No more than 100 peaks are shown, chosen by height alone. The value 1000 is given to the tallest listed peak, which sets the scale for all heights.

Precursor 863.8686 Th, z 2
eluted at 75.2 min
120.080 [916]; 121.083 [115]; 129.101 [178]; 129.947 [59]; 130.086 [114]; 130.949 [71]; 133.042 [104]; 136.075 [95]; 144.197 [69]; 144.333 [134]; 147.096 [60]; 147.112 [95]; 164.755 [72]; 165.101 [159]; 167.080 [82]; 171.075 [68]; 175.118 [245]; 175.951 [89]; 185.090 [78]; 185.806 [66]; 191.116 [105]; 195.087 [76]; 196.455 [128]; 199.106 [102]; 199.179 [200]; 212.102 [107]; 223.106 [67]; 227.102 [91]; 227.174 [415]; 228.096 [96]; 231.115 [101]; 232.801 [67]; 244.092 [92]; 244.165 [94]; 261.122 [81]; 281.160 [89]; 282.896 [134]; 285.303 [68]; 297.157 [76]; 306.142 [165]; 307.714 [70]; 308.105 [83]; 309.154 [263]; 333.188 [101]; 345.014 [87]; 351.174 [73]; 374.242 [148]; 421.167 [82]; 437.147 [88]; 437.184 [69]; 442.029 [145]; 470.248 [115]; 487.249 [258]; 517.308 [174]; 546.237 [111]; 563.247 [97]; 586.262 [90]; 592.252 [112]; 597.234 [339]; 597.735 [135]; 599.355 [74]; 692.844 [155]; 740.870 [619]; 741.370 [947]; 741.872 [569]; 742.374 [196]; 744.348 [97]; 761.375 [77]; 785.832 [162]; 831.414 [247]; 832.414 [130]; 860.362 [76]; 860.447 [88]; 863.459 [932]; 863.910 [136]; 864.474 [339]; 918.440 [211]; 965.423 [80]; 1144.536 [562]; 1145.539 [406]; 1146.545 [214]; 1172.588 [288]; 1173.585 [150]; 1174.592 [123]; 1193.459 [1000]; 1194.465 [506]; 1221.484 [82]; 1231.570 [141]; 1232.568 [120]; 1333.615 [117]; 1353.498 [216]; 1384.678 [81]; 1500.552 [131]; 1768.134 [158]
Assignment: LLFC[Carbamidomethyl]PC[Carbamidomethyl]QSEGC[Carbamidomethyl]AER (prob. 0.90)
Theoretical neutral mass: 1725.7273 Da
Mass error: -2.7 ppm
Matched intensity: 26%
Backbone bonds with an ion: 5 of 13
From protein: GDNF family receptor alpha 2 (GFRA2, A0A671XZM3)
Position in protein: 211-224
Observed mass: 1725.723 Da
Fragment assignments: 120.080: imm(F) | 121.083: imm(F) iso1 | 133.042: imm(C(cam)) | 175.118: y1 | 199.179: a2 | 227.174: b2 | 374.242: b3 | 592.252: y5 | 597.234: y10++ | 597.735: y10++ iso1 | 1193.459: y10 | 1194.465: y10 iso1 | 1353.498: y11 | 1500.552: y12

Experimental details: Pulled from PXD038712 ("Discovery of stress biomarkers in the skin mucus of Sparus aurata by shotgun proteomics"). Species sampled: Sparus aurata. Sample details: material: skin mucus; treatment: hypoxia. Digestion of the proteins employed trypsin. MS instrument: Q Exactive.